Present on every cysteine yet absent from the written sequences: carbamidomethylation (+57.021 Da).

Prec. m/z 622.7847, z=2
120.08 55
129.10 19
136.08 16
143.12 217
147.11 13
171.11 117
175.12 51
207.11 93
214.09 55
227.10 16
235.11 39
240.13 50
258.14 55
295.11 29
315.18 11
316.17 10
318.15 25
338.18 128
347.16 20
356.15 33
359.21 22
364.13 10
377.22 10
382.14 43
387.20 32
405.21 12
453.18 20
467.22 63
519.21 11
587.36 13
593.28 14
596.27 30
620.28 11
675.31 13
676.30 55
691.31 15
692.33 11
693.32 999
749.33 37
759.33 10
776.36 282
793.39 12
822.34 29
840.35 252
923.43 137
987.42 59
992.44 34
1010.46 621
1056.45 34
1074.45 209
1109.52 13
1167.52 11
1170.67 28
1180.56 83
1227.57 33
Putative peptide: AVSFM[Oxidation]PEEYR (99%)
PTMs: oxidation on M5
Calculated monoisotopic mass: 1243.5543 Da
Precursor error: +0.4 ppm
Matched intensity: 89%
Backbone bonds with an ion: 8 of 9
From protein: Uncharacterized protein (g.14412, A0A1B6EI83)
Location: 21-30
Annotated peaks: 120.08 F immonium, 136.08 Y immonium, 143.12 a2, 171.11 b2, 175.12 y1, 207.11 internal SF-CO, 227.10 internal PE, 235.11 internal SF, 240.13 b3-H2O, 258.14 b3, 295.11 internal FM[Oxidation], 338.18 y2, 347.16 y5 2+, 356.15 internal PEE, 364.13 internal SFM[Oxidation]-H2O, 377.22 a4, 382.14 internal SFM[Oxidation], 387.20 b4-H2O, 405.21 b4, 467.22 y3, 519.21 internal PEEY, 596.27 y4, 675.31 y5-H2O, 676.30 y5-NH3, 693.32 y5, 776.36 y6-CH4SO, 822.34 y6-H2O, 840.35 y6, 923.43 y7-CH4SO, 987.42 y7, 1010.46 y8-CH4SO, 1056.45 y8-H2O, 1074.45 y8, 1109.52 y9-CH4SO

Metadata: Sample details: organism: Cuerna striata; material: spermatostyles (pooled from several males); extract: SDS-PAGE gel slice, in-gel tryptic digest; fraction: gel slice 4. Proteins were cut into peptides with trypsin. Recorded on Orbitrap Fusion Lumos.